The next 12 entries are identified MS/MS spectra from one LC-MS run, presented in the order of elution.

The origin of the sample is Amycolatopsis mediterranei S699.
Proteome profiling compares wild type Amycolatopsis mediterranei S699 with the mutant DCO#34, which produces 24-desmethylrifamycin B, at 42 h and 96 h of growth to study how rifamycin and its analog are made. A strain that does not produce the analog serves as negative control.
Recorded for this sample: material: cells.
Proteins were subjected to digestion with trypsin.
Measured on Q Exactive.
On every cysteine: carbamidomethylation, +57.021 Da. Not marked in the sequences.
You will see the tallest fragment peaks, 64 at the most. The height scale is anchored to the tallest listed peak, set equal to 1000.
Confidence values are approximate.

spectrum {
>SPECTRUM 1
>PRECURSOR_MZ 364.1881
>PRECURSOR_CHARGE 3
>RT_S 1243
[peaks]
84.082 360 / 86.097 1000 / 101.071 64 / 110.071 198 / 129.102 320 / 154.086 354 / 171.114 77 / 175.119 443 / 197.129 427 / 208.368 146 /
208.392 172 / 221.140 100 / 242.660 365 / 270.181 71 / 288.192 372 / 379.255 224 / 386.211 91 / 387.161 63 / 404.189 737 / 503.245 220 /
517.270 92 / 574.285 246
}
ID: KATSDAINDR - 90%
Theoretical neutral mass: 1089.5415 Da
Intensity explained: 51%
Cleavages seen: 4 of 9
Source protein: Sulfonate/nitrate/taurine ABC transporter periplasmic protein (RAM_43795, A0A9R0P6V8)
Marked peaks:
84.082	imm(K-NH3)
86.097	imm(L/I)
175.119	y1
387.161	y3-NH3
404.189	y3
503.245	b5
517.270	y4
574.285	b6

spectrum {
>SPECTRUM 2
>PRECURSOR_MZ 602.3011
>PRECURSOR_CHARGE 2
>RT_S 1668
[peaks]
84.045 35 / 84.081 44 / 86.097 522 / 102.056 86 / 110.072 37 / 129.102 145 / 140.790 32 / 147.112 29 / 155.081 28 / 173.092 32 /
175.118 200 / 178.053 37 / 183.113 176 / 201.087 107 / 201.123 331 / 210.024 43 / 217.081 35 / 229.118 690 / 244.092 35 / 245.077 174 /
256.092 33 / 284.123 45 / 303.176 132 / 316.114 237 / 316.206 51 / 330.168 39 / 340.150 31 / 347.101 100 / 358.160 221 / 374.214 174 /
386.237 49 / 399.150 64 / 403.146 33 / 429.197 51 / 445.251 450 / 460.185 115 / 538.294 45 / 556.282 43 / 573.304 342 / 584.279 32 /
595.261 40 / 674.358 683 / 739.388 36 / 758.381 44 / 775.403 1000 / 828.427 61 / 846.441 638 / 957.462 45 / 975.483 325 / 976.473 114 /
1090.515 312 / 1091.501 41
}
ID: LDEATTQAAQR - 99%
Theoretical neutral mass: 1202.5891 Da
Intensity explained: 83%
Cleavages seen: 10 of 10
Source protein: Cell division protein DivIVA (RAM_41685, A0A9R0P5S6)
Marked peaks:
84.045	imm(E-H2O)
86.097	imm(L/I)
102.056	imm(E)
155.081	AT-H2O internal
173.092	AT internal
175.118	y1
201.087	EA internal
201.123	a2
217.081	DE-CO internal
229.118	b2
245.077	DE internal
303.176	y2
316.114	DEA internal
330.168	a3
340.150	b3-H2O
358.160	b3
374.214	y3
429.197	b4
445.251	y4
556.282	y5-NH3
573.304	y5
674.358	y6
758.381	y7-NH3
775.403	y7
828.427	y8-H2O
846.441	y8
975.483	y9
1090.515	y10

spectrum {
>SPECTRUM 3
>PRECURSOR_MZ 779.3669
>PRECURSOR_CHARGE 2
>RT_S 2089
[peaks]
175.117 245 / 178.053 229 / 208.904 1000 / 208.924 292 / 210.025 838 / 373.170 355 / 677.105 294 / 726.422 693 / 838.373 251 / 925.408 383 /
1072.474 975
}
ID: SVGEIFSAEHNPDR - 90%
Theoretical neutral mass: 1556.7219 Da
Intensity explained: 40%
Cleavages seen: 5 of 13
Source protein: biotin carboxylase (RAM_21220, A0A9R0NY31)
Marked peaks:
175.117	y1
373.170	b4
838.373	y7
925.408	y8
1072.474	y9

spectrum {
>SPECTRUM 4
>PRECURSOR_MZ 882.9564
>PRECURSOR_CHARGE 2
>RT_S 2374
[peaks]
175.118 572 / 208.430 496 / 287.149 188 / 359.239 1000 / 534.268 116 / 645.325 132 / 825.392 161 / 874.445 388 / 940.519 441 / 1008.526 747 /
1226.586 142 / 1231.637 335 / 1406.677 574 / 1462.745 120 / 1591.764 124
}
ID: FRTEYQPVNVGDIAR - 90%
Theoretical neutral mass: 1763.8955 Da
Intensity explained: 68%
Cleavages seen: 4 of 14
Source protein: Large ribosomal subunit protein uL15 (rplO, A0A9R0NRC2)
Marked peaks:
175.118	y1
287.149	b2-NH3
359.239	y3
534.268	b4
825.392	b6
874.445	parent-NH3++
940.519	y9
1231.637	y11
1406.677	b12

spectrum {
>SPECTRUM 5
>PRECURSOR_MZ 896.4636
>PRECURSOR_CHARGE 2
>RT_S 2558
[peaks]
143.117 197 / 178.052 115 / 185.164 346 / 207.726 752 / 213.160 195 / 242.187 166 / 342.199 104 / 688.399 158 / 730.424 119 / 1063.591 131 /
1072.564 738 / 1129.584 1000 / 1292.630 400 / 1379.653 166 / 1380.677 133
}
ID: LVEASYGPSAEGIELTR - 90%
Theoretical neutral mass: 1790.9050 Da
Intensity explained: 62%
Cleavages seen: 6 of 16
Source protein: ER-bound oxygenase mpaB/mpaB'/Rubber oxygenase catalytic domain-containing protein (RAM_00115, A0A9R0U4C1)
Marked peaks:
185.164	a2
213.160	b2
342.199	b3
688.399	y6
1072.564	y10
1129.584	y11
1292.630	y12

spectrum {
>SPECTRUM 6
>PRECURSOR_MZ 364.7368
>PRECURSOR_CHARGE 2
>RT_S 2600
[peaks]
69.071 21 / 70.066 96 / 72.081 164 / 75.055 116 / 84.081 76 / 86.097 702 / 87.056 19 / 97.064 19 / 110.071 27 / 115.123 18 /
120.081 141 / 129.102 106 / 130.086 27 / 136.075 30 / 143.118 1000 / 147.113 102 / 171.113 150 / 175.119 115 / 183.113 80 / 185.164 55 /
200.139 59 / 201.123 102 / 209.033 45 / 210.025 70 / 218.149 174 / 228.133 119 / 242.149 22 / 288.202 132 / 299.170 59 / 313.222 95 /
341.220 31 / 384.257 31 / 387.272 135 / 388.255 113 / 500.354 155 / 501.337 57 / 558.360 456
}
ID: GIGLGIAK - 99%
Theoretical neutral mass: 727.4592 Da
Intensity explained: 69%
Cleavages seen: 5 of 7
Source protein: 3-ketoacyl-(Acyl-carrier-protein) reductase (fabG, A0A9R0NVY8)
Marked peaks:
84.081	imm(K-NH3)
86.097	imm(L/I)
129.102	y1-H2O
130.086	y1-NH3
143.118	a2
147.113	y1
171.113	b2
200.139	a3
201.123	y2-NH3
218.149	y2
228.133	b3
242.149	GIA internal
313.222	y3-H2O
341.220	b4
388.255	y4
501.337	y5
558.360	y6

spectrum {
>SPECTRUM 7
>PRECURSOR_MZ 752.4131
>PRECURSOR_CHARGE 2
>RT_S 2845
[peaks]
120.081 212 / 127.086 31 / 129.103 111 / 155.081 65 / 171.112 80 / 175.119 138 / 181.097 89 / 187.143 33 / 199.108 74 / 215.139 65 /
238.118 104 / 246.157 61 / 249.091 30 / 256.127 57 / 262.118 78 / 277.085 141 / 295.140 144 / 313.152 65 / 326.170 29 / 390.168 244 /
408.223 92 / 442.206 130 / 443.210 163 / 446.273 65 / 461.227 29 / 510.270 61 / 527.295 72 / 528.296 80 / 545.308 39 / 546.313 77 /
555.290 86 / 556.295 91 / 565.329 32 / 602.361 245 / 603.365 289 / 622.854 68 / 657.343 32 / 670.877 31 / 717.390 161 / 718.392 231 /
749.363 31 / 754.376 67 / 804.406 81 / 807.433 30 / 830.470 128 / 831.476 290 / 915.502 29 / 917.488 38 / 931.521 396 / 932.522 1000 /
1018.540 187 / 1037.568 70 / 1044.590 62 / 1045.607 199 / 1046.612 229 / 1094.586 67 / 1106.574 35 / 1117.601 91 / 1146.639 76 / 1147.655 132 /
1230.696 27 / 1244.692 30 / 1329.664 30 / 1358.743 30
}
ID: FGGPTITLDGVTVAR - 99%
Theoretical neutral mass: 1502.8093 Da
Intensity explained: 27%
Cleavages seen: 9 of 14
Source protein: Chaperonin GroEL (groEL, A0A9R0U687)
Marked peaks:
120.081	imm(F)
175.119	y1
238.118	GPT-H2O internal
246.157	y2
256.127	GPT internal
262.118	b3
313.152	GGPT internal
442.206	b5-H2O
446.273	y4
555.290	b6-H2O
602.361	y6
717.390	y7
830.470	y8
931.521	y9
1044.590	y10

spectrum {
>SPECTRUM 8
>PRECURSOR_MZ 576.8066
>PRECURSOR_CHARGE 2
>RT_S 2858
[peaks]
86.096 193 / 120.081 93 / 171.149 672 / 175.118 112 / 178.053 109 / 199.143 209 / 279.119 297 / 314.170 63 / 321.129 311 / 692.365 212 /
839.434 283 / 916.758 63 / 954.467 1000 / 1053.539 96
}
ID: VVDFFQIER - 99%
Theoretical neutral mass: 1151.5975 Da
Intensity explained: 79%
Cleavages seen: 5 of 8
Source protein: Anthranilate synthase component 1 (trpE, A0A9R0NUE7)
Marked peaks:
86.096	imm(L/I)
120.081	imm(F)
171.149	a2
175.118	y1
199.143	b2
314.170	b3
692.365	y5
839.434	y6
954.467	y7
1053.539	y8

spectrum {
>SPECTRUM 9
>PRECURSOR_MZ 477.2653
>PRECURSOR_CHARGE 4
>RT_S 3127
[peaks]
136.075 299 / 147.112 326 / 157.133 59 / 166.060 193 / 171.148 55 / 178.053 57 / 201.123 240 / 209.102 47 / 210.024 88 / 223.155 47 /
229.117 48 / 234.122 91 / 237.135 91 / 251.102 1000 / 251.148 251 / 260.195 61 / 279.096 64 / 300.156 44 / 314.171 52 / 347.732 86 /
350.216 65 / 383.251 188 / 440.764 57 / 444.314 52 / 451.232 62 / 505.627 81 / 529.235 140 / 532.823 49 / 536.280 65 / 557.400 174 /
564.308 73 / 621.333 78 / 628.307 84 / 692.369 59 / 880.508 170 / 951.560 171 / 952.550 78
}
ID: DYIHVVDLADAHLLALK - 99%
Theoretical neutral mass: 1905.0360 Da
Intensity explained: 77%
Cleavages seen: 13 of 16
Source protein: UDP-glucose 4-epimerase (RAM_12280, A0A9R0U7S7)
Marked peaks:
136.075	imm(Y)
147.112	y1
201.123	DL-CO internal
209.102	AH internal
223.155	IH-CO internal
229.117	DL internal
237.135	HV internal
251.102	a2
251.148	IH internal
260.195	y2
279.096	b2
300.156	DLA internal
314.171	VVD internal
347.732	y6++
350.216	IHV internal
383.251	y7++
440.764	y8++
444.314	y4
505.627	y14+++
529.235	b4
532.823	y10++
557.400	y5
628.307	b5
951.560	y9

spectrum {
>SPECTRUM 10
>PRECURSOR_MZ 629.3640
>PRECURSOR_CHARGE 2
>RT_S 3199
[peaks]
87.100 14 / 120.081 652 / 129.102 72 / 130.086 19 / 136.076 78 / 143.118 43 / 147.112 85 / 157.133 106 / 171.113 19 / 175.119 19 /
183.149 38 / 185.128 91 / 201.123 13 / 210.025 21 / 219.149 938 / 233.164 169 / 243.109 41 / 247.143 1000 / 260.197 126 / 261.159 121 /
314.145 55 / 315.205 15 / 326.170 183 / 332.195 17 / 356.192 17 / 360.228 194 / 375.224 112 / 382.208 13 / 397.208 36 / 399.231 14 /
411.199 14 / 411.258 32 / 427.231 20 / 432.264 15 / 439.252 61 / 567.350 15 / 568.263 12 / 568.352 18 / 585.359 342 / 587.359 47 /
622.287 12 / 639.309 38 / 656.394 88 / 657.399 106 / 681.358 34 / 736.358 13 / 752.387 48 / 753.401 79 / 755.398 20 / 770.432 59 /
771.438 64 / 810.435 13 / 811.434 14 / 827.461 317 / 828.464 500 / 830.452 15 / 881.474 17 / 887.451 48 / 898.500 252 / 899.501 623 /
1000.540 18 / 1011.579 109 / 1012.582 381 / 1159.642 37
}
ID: VFLAGNAPIDLK - 99%
Theoretical neutral mass: 1256.7129 Da
Intensity explained: 68%
Cleavages seen: 8 of 11
Source protein: Luciferase family protein (RAM_03290, A0A9R0U642)
Marked peaks:
120.081	imm(F)
129.102	y1-H2O
130.086	y1-NH3
147.112	y1
157.133	LA-CO internal
185.128	LA internal
219.149	a2
233.164	FL-CO internal
243.109	AGN internal
247.143	b2
260.197	y2
261.159	FL internal
314.145	AGNA internal
326.170	PID internal
332.195	FLA internal
356.192	LAGN internal
360.228	b3
375.224	y3
397.208	APID internal
439.252	PIDL internal
567.350	y5-H2O
585.359	y5
656.394	y6
753.401	b8-NH3
810.435	y8-NH3
811.434	y8-NH3 isotope
827.461	y8
881.474	y9-NH3
898.500	y9
1011.579	y10

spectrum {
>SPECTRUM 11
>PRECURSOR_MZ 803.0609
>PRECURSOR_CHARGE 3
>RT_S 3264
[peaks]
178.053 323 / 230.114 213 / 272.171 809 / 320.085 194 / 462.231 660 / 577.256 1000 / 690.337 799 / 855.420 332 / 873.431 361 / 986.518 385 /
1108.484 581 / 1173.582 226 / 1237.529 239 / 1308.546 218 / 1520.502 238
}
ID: QTVTELSNLLAEGDM[Oxidation]VIDGGNSK - 90%
Theoretical neutral mass: 2406.1584 Da
Intensity explained: 69%
Cleavages seen: 8 of 22
Source protein: 6-phosphogluconate dehydrogenase-like protein (RAM_00015, A0A9R0NQ06)
Marked peaks:
230.114	b2
462.231	y5
577.256	y6
690.337	y7
855.420	b8-H2O
873.431	b8
986.518	b9
1108.484	y11
1237.529	y12

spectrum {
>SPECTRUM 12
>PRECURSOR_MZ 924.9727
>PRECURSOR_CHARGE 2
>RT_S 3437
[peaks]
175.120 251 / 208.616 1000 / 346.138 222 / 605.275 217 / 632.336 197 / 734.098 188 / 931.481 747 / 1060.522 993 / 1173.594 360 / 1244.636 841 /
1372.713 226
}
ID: FSELQALEAEVAGLTDR - 90%
Theoretical neutral mass: 1847.9265 Da
Intensity explained: 73%
Cleavages seen: 7 of 16
Source protein: Transcriptional regulatory protein PdtaR (RAM_31510, A0A9R0P1X4)
Marked peaks:
175.120	y1
346.138	b3-H2O
632.336	y6
931.481	y9
1060.522	y10
1173.594	y11
1244.636	y12
1372.713	y13